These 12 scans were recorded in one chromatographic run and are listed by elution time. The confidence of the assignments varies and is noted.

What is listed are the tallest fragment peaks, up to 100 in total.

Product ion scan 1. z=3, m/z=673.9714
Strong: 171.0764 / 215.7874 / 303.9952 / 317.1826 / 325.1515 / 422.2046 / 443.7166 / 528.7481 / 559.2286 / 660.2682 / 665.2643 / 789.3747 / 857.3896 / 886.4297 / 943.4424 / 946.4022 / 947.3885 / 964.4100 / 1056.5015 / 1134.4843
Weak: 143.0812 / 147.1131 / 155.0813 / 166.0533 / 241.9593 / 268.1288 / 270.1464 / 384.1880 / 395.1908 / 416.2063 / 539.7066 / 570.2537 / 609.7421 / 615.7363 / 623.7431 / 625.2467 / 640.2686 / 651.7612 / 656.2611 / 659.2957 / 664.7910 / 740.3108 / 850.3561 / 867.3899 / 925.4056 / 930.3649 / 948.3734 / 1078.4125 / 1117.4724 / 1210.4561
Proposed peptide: GPP[Oxidation]GPP[Oxidation]GSNGNP[Oxidation]GPP[Oxidation]GSSGAP[Oxidation]GK [tentative]; alternatively GP[Oxidation]PGPP[Oxidation]GSNGNP[Oxidation]GPP[Oxidation]GSSGAP[Oxidation]GK [speculative]
Identified fragments (best match): P[Oxidation]G-28 internal 143.0812, y1 147.1131, b2 155.0813, P[Oxidation]G internal 171.0764, b3 268.1288, y3 317.1826, b4 325.1515, y9^2 395.1908, b5 422.2046, y10^2 443.7166, y12^2 528.7481, y8-17 659.2957, y9 789.3747, y10 886.4297, y11 943.4424, b11-18 946.4022, b11-17 947.3885, b11 964.4100, y12 1056.5015, b13 1134.4843

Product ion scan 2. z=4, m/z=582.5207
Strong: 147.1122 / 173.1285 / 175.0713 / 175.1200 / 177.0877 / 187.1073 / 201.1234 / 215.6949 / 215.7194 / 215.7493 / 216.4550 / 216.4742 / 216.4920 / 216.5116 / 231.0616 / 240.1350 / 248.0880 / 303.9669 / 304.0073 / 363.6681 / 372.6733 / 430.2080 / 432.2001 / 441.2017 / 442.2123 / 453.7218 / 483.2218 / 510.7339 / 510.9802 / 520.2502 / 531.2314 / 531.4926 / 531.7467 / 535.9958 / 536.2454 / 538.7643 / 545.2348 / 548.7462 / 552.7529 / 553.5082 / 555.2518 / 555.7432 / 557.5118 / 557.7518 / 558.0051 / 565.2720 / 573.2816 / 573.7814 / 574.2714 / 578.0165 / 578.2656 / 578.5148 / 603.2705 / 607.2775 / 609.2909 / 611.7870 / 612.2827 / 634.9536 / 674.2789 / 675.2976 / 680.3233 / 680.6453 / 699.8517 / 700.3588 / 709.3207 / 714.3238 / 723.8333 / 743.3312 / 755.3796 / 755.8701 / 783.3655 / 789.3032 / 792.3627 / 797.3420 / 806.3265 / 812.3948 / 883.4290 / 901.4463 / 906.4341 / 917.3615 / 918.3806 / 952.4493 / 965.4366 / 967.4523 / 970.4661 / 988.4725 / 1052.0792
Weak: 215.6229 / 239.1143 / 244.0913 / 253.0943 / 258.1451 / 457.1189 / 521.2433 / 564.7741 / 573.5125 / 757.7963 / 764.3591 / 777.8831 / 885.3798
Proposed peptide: VSTHDQELGHLNN[Deamidated]HHSGGGSSR [tentative]; alternatively VSTHDQELGHLN[Deamidated]NHHSGGGSSR [speculative]
Organism: Bos taurus
Identified fragments (best match): y1 175.1200, b2 187.1073, y8-18^2 363.6681, y8^2 372.6733, y9-18^2 432.2001, y9^2 441.2017, y19^4 510.7339, y19^4 M+1 510.9802, y6 520.2502, y20^4 535.9958, y20^4 M+1 536.2454, b10^2 552.7529, y11^2 555.7432, y21^4 557.7518, y21^4 M+1 558.0051, b15^3 574.2714, precursor-18^4 578.0165, precursor-17^4 578.2656, precursor-17^4 M+1 578.5148, b16^3 603.2705, y7 607.2775, b11^2 609.2909, y12^2 612.2827, y18^3 634.9536, y19^3 680.6453, y14^2 709.3207, y20^3 714.3238, b13^2 723.8333, y21^3 743.3312, b14-18^2 783.3655, b14^2 792.3627, b7 797.3420, b9 967.4523

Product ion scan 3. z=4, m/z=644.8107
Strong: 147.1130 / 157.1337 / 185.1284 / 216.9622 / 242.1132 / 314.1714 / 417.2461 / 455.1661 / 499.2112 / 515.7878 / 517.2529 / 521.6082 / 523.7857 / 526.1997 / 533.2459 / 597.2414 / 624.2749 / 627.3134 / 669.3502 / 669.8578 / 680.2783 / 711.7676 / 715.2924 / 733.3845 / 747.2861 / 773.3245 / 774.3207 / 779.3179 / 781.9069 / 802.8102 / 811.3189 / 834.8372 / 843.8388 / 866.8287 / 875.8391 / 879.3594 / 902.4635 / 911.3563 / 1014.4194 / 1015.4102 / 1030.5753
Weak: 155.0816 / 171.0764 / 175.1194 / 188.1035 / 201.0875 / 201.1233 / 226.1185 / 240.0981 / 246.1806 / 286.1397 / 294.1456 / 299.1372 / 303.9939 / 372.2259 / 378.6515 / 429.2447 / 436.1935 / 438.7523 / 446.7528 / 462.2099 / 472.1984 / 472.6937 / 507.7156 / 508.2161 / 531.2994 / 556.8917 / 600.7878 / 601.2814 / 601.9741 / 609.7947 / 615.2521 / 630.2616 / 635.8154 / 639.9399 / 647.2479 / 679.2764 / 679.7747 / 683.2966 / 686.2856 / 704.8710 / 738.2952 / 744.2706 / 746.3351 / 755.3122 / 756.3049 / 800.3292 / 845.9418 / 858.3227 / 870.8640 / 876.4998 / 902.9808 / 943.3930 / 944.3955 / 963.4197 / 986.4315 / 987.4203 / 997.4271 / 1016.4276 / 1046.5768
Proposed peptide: GDRGENGSP[Oxidation]GAPGAP[Oxidation]GHPGPPGPVGPAGK [speculative]; alternatively GDRGENGSP[Oxidation]GAPGAPGHP[Oxidation]GPPGPVGPAGK [speculative]
Identified fragments (best match): y1 147.1130, GAP internal 226.1185, P[Oxidation]GA internal 242.1132, GAP[Oxidation]G internal 299.1372, y4 372.2259, b8-17^2 378.6515, y5 429.2447, y10^2 438.7523, P[Oxidation]GHPG internal 462.2099, b10^2 472.1984, b11-17^2 499.2112, b11^2 507.7156, y12^2 515.7878, y18^3 521.6082, PGAP[Oxidation]GH internal 533.2459, y21^3 601.9741, y15^2 669.3502, y15^2 M+1 669.8578, b7 686.2856, y16^2 704.8710, y17^2 733.3845, b8-18 755.3122, b8-17 756.3049, b8 773.3245, y18^2 781.9069, y20^2 845.9418, y10 876.4998, y21^2 902.4635, b10 943.3930, a11 986.4315, b11 1014.4194, y12 1030.5753

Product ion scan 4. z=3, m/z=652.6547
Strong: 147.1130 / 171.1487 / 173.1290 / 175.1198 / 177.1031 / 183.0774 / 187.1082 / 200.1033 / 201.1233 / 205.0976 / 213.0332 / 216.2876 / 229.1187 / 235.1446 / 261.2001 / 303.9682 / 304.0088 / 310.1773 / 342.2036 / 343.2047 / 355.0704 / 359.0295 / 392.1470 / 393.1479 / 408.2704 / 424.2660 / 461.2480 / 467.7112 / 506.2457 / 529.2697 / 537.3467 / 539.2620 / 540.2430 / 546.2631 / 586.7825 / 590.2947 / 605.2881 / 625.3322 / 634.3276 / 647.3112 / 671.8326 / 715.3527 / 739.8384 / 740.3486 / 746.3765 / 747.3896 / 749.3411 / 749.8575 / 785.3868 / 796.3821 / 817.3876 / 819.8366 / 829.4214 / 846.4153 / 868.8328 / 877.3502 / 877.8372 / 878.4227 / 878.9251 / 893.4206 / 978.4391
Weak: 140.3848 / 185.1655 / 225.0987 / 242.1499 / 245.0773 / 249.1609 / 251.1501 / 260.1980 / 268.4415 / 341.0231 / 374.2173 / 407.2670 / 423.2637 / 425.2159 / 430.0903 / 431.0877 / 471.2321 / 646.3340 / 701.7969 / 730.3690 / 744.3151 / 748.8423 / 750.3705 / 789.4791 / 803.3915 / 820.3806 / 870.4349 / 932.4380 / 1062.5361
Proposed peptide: AQLQQHNLEM[Oxidation]VGESARQ as its M+1 isotope [good]
Modified residues: oxidation on M10
Share of listed intensity explained: 20%
Backbone bonds with an ion: 7 of 16
Organism: Bos taurus
Identified fragments: b2-17 183.0774, b2 200.1033, y3 374.2173, y4 461.2480, y5 590.2947, b10^2 605.2881, y6 647.3112, y7 746.3765, y13-18^2 748.8423, y13-17^2 749.3411, b7-17 803.3915, y8-64 829.4214, y15^2 878.4227, y15^2 M+1 878.9251, y8 893.4206, b9 1062.5361

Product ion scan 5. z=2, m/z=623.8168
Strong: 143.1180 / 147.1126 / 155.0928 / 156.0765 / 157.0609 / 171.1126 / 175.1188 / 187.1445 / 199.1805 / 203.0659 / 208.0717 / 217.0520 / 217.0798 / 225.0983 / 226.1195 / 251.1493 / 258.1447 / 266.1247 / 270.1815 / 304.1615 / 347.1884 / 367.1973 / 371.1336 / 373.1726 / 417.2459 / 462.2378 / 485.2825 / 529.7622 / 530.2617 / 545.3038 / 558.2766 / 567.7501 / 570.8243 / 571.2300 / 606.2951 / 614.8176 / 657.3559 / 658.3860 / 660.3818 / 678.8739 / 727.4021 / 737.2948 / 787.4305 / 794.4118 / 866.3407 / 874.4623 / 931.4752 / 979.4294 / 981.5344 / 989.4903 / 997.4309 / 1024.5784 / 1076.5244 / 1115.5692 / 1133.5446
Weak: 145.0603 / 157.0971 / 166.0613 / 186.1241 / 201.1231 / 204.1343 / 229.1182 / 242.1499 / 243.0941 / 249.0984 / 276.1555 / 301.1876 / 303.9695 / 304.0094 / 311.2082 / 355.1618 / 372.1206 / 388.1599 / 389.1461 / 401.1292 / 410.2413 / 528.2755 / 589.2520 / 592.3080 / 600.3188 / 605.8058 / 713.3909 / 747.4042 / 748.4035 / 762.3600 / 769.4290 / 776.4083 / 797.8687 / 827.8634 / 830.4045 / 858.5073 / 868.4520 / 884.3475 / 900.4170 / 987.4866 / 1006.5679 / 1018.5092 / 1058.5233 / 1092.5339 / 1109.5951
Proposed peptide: LGSDSELQIER [firm]
Modified residues: none
Mass error: -0.8 ppm
Share of listed intensity explained: 45%
Backbone bonds with an ion: 10 of 10
Organism: Bos taurus
Identified fragments: a2 143.1180, GS internal 145.0603, b2 171.1126, y1 175.1188, SD internal 203.0659, SE internal 217.0798, LQ internal 242.1499, b3 258.1447, y2 304.1615, b4-18 355.1618, b4 373.1726, y3 417.2459, y4-17 528.2755, y9-18^2 529.7622, y9-18^2 M+1 530.2617, y4 545.3038, b6-18 571.2300, b6 589.2520, precursor-18^2 614.8176, y5 658.3860, y6 787.4305, y7 874.4623, y8 989.4903, y9 1076.5244, y10 1133.5446

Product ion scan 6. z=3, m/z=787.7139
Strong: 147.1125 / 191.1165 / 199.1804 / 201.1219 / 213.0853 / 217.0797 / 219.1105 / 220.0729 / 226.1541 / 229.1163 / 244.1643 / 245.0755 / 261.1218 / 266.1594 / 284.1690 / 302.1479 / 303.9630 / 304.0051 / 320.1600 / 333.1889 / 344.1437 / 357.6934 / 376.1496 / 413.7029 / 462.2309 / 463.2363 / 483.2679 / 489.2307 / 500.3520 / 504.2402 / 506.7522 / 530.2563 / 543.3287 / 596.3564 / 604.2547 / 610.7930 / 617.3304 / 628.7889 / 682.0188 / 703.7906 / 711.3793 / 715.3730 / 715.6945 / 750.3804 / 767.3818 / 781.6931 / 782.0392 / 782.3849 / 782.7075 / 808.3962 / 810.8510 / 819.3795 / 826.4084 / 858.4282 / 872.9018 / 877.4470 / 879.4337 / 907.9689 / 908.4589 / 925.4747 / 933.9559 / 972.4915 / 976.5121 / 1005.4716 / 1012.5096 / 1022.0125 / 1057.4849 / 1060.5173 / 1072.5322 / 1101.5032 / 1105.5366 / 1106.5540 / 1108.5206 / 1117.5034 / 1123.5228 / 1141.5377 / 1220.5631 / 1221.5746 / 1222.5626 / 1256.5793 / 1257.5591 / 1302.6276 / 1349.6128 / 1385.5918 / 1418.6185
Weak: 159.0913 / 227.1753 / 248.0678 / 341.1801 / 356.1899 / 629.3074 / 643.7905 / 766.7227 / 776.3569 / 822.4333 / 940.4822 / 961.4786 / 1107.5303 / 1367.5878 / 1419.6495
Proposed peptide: KPDYLPYVEDESVDDLAQHK [firm]
Modified residues: none
Mass error: +1.1 ppm
Share of listed intensity explained: 58%
Backbone bonds with an ion: 17 of 19
Organism: Bos taurus
Identified fragments: y1 147.1125, VE-28 internal 201.1219, PD internal 213.0853, ES internal 217.0797, b2 226.1541, VE internal 229.1163, ED internal 245.0755, PY internal 261.1218, y2-18 266.1594, y2 284.1690, b3 341.1801, VED internal 344.1437, y6^2 356.1899, b6^2 357.6934, PDY internal 376.1496, y7^2 413.7029, y8^2 463.2363, y4 483.2679, PDYL internal 489.2307, b4 504.2402, y9^2 506.7522, y5 596.3564, PYVED internal 604.2547, b10^2 610.7930, b5 617.3304, y11^2 628.7889, y6 711.3793, precursor-17^3 782.0392, y7-18 808.3962, y7 826.4084, y15^2 872.9018, b7 877.4470, y8-17 908.4589, y8 925.4747, b8 976.5121, y9 1012.5096, b9 1105.5366, y19-17^2 1108.5206, y10-18 1123.5228, y10 1141.5377, b10 1220.5631, b10 M+1 1221.5746, y11 1256.5793, b11 1349.6128, y12-18 1367.5878, y12 1385.5918, b12-17 1419.6495

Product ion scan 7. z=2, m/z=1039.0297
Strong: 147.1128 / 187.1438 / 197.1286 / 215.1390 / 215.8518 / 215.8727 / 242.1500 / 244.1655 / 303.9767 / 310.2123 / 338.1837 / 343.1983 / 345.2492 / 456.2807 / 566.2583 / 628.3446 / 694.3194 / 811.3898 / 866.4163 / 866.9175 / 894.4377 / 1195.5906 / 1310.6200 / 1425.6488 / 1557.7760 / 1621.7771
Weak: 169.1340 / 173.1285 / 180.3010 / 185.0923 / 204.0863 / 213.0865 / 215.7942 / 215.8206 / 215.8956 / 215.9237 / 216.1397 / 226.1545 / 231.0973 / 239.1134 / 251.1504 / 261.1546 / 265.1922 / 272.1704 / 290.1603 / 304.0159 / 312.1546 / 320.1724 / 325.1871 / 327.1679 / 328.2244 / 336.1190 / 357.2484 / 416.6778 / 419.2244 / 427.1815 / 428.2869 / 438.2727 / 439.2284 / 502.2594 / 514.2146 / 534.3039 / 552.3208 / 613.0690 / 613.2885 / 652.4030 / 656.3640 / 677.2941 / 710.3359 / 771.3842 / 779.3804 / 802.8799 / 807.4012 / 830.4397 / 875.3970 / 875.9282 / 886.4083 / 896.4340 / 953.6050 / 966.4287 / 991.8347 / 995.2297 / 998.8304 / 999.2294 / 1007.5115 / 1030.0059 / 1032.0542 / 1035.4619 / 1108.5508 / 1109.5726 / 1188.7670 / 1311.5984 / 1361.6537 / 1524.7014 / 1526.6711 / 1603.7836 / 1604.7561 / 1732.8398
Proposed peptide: LTLQPVDN[Deamidated]STISLQM[Oxidation]GTNK [firm]
Modified residues: deamidation on N8 and oxidation on M15
Mass error: +1.9 ppm
Share of listed intensity explained: 62%
Backbone bonds with an ion: 16 of 18
Identified fragments: y1 147.1128, a2 187.1438, b2-18 197.1286, b2 215.1390, LQ internal 242.1500, y2 261.1546, b3-18 310.2123, PVD internal 312.1546, QPV internal 325.1871, b3 328.2244, TLQ internal 343.1983, y4 419.2244, PVDN[Deamidated] internal 427.1815, a4 428.2869, b4-18 438.2727, b4 456.2807, y5-64 502.2594, PVDN[Deamidated]S internal 514.2146, y5 566.2583, b6 652.4030, y6-17 677.2941, y6 694.3194, y15-17^2 802.8799, y7 807.4012, y15^2 811.3898, y8-64 830.4397, y16-18^2 866.4163, y16-17^2 866.9175, y8 894.4377, y9 1007.5115, precursor-18^2 1030.0059, y10 1108.5508, y11 1195.5906, y12 1310.6200, y13-64 1361.6537, y13 1425.6488, y14 1524.7014, y15-64 1557.7760, y15-17 1604.7561, y15 1621.7771

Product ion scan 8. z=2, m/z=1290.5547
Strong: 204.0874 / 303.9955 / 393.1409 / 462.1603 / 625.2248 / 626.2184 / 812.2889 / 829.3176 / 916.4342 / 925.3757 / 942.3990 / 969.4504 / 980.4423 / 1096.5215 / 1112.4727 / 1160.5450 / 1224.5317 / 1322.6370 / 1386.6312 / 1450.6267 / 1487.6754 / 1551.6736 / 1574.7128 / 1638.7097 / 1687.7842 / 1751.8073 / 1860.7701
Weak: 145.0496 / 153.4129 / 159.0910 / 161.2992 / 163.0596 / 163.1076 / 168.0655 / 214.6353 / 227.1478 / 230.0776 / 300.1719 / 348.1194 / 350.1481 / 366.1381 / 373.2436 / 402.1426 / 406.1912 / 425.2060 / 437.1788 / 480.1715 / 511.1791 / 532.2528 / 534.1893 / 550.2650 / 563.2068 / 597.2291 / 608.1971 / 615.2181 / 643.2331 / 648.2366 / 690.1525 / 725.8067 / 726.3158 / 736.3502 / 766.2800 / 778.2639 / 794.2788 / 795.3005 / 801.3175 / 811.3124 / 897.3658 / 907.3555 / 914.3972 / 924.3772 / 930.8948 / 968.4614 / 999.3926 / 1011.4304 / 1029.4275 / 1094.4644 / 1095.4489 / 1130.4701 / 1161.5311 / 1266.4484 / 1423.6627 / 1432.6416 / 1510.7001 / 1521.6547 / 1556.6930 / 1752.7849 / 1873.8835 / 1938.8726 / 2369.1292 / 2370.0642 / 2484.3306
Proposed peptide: NDYSYWLSTPEPM[Oxidation]PM[Oxidation]SM[Oxidation]EP[Oxidation]LK [tentative]; alternatively NDYSYWLSTPEP[Oxidation]MPM[Oxidation]SM[Oxidation]EP[Oxidation]LK [speculative]; alternatively NDYSYWLSTPEPM[Oxidation]P[Oxidation]MSM[Oxidation]EP[Oxidation]LK [speculative]
Identified fragments (best match): imm. W 159.0910, b2 230.0776, WL internal 300.1719, YW internal 350.1481, y3 373.2436, b3 393.1409, TPEP internal 425.2060, SYW internal 437.1788, b4-18 462.1603, b4 480.1715, SYWL internal 550.2650, b5-18 625.2248, b5-17 626.2184, b5 643.2331, y12^2 725.8067, y6 736.3502, a6 801.3175, b6-18 811.3124, b6-17 812.2889, b6 829.3176, b7-18 924.3772, b7-17 925.3757, b7 942.3990, y16^2 969.4504, y8 980.4423, b8-18 1011.4304, b8 1029.4275, b9-18 1112.4727, b9 1130.4701, y10 1224.5317, y12-64 1386.6312, y12 1450.6267, y13-64 1487.6754, y13 1551.6736, y14-64 1574.7128, y14 1638.7097, y15-64 1687.7842, y15 1751.8073

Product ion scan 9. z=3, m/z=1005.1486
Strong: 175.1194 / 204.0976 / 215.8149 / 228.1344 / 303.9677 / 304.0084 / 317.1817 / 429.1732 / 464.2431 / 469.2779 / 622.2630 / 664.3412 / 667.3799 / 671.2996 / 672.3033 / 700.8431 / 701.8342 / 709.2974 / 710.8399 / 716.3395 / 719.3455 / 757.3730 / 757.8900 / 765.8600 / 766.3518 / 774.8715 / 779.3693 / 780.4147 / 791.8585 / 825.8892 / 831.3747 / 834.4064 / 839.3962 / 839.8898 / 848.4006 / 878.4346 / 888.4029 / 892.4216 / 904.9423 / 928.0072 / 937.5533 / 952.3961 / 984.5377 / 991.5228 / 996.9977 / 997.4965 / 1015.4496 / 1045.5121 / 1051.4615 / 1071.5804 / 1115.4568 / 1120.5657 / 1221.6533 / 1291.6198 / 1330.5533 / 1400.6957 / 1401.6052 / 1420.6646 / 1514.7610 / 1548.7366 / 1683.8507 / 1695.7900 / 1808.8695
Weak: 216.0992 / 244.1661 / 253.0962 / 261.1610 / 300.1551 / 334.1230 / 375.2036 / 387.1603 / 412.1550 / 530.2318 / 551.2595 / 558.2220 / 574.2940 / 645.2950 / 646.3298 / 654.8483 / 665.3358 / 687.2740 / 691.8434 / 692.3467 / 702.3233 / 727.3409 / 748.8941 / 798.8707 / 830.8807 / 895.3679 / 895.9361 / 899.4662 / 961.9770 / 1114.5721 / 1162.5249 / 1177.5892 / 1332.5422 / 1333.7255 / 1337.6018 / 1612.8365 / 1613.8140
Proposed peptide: no confident match

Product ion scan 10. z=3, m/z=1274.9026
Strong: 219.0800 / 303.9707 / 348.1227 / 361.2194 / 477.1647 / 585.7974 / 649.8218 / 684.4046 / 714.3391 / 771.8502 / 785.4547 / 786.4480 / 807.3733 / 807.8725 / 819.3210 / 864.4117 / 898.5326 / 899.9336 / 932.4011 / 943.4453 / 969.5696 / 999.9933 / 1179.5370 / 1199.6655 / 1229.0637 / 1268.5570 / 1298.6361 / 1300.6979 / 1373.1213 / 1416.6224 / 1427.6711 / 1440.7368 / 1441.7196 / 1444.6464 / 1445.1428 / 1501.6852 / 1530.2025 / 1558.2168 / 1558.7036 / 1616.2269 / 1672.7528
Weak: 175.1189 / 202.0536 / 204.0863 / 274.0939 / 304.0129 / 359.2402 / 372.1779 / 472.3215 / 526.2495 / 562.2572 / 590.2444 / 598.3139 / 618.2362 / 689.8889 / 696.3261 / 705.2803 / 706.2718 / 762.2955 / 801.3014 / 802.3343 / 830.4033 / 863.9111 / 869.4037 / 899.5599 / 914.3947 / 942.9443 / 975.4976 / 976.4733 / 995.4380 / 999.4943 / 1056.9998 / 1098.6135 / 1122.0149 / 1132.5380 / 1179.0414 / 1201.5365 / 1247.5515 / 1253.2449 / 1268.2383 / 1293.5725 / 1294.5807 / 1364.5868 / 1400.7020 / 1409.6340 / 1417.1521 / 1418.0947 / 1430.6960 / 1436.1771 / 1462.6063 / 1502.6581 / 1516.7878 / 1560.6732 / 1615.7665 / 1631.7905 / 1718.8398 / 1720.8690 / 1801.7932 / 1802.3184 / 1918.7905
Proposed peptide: AM[Oxidation]EELDGGLGSC[Carbamidomethyl]Q[Deamidated]VDEDLSALADPC[Carbamidomethyl]PSRPQEDSVR as its M+2 isotope [good]
Modified residues: oxidation on M2, carbamidomethylation on C12, deamidation on Q13 and carbamidomethylation on C25
Share of listed intensity explained: 58%
Backbone bonds with an ion: 22 of 34
Organism: Bos taurus
Identified fragments: y1 175.1189, b2 219.0800, b3 348.1227, y3 361.2194, EEL internal 372.1779, b4 477.1647, b5-64 526.2495, a5 562.2572, y10^2 585.7974, b5 590.2444, b6 705.2803, y12^2 714.3391, b7 762.2955, y13^2 771.8502, b8-18 801.3014, y14^2 807.3733, y14^2 M+1 807.8725, b8 819.3210, y7 830.4033, y15^2 863.9111, y15^2 M+1 864.4117, b9-18 914.3947, b9 932.4011, y17^2 942.9443, y17^2 M+1 943.4453, y18^2 999.4943, y18^2 M+1 999.9933, y19^2 1056.9998, y21^2 1179.0414, y21^2 M+1 1179.5370, y33^3 1201.5365, precursor-18^3 1268.2383, precursor-17^3 1268.5570, y24-17^2 1364.5868, y24^2 1373.1213, y25^2 1416.6224, y12 1427.6711, y26^2 1445.1428, y27^2 1501.6852, y28^2 1530.2025, y29^2 1558.7036, y30^2 1616.2269, y31^2 1672.7528, y33^2 1801.7932, b18-18 1918.7905

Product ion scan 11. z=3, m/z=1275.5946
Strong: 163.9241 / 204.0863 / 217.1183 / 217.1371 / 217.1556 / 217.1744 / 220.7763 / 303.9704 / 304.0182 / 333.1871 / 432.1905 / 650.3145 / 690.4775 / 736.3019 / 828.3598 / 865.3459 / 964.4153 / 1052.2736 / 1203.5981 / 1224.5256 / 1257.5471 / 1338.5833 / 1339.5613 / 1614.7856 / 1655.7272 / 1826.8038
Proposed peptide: IADAFSPASVDNQLNAQLAAGNPGYNPYVEC[Carbamidomethyl]QDSAR as its M+1 isotope [good]
Modified residues: carbamidomethylation on C31
Share of listed intensity explained: 54%
Backbone bonds with an ion: 9 of 35
Organism: Bos taurus
Identified fragments: y3 333.1871, NPGY internal 432.1905, y6 736.3019, y14^2 828.3598, y7 865.3459, y8 964.4153, y10 1224.5256, y11 1338.5833, b16 1614.7856, y14 1655.7272, y16 1826.8038

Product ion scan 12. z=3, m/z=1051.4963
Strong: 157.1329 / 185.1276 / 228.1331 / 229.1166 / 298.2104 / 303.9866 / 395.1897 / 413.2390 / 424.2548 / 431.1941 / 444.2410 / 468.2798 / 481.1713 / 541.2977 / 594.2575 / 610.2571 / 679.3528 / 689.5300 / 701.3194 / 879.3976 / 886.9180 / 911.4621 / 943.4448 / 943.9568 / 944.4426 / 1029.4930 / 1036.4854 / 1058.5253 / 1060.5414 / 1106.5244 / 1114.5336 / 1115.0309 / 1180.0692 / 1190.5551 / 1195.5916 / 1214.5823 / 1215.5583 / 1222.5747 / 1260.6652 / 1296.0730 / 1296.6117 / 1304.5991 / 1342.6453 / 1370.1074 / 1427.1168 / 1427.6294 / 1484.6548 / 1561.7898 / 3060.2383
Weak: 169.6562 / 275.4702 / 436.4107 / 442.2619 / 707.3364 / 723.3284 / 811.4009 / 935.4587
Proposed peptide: ALIDMYSEGVADLGEMIM[Oxidation]HFPLC[Carbamidomethyl]PPAEK as its M+2 isotope [good]; alternatively ALIDMYSEGVADLGEM[Oxidation]IMHFPLC[Carbamidomethyl]PPAEK as its M+2 isotope [speculative]
Modified residues: oxidation on M18 and carbamidomethylation on C23
Share of listed intensity explained: 55%
Backbone bonds with an ion: 15 of 27
Organism: Bos taurus
Identified fragments (best match): a2 157.1329, b2 185.1276, GVA internal 228.1331, ID internal 229.1166, b3 298.2104, PPAE internal 395.1897, b4 413.2390, LGEM internal 431.1941, y4 444.2410, y5 541.2977, y6 701.3194, b6 707.3364, y15^2 886.9180, y8 911.4621, y16^2 943.4448, precursor-64^3 1029.4930, y18^2 1036.4854, y9 1058.5253, y20^2 1114.5336, y20^2 M+1 1115.0309, y10 1195.5916, y22^2 1222.5747, y11 1342.6453, y25^2 1427.1168, y25^2 M+1 1427.6294

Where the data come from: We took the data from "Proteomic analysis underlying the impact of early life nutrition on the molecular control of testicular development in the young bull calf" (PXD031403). The sample is from Bos taurus. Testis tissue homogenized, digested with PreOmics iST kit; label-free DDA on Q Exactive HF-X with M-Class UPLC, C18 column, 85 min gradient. The sample: material: testes parenchyma. The protein sample was treated with trypsin for digestion. Fragmentation mode: HCD.